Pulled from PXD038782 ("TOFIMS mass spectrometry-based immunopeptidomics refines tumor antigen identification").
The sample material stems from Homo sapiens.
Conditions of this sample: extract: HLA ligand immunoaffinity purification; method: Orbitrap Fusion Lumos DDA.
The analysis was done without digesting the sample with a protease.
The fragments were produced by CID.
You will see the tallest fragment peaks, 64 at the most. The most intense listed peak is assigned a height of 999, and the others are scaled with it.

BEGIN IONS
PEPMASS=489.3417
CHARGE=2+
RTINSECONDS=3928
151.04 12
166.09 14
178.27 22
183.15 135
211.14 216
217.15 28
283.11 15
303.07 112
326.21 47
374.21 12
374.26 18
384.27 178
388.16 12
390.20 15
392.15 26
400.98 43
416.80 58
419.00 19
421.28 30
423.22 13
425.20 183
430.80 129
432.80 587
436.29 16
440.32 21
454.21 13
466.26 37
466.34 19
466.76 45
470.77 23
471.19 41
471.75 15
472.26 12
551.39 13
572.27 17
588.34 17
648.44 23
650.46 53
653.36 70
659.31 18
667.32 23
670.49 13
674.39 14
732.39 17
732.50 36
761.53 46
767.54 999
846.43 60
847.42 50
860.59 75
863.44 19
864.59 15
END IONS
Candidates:
- LPPIKVLVV (prob. 99%)
Modified residues: none; Monoisotopic mass: 976.6685 Da; Mass error: +0.4 ppm; Bond coverage: 7 of 8; Organism: Homo sapiens; Precursor neutral mass: 976.669 Da
Interpreted peaks:
183.15 → a2
211.14 → b2
217.15 → y2
384.27 → y7++
421.28 → b4
430.80 → b8++
432.80 → y8++
436.29 → internal PPIK
440.32 → internal KVLV
551.39 → internal PIKVL
648.44 → b6
650.46 → internal PIKVLV
670.49 → y6
761.53 → b7
767.54 → y7
860.59 → b8
864.59 → y8